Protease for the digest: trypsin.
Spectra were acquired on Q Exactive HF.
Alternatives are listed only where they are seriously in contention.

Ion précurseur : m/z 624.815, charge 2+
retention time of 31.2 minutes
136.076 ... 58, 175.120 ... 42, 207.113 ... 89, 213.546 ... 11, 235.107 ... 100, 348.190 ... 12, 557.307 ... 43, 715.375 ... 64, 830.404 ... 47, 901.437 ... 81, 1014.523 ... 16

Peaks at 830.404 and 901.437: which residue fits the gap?
The separation is 71.033, consistent with alanine (A) at residue mass 71.037.

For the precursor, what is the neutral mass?
Result 1247.615 Da; calc: (m/z − 1.00728) × 2.

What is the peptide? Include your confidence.
1. AYIADGTPVADR [high, 99%]

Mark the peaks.
136.076 [Y immonium] | 175.120 [y1+] | 207.113 [a2+] | 235.107 [b2+] | 348.190 [b3+] | 557.307 [y5+] | 715.375 [y7+] | 830.404 [y8+] | 901.437 [y9+] | 1014.523 [y10+]

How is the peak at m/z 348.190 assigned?
The peak at m/z 348.190 is the ion b3+, which here means the first 3 residues (AYI), charge 1+.

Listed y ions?
y1, y5, y7, y8, y9 and y10.

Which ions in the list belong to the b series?
b2 and b3.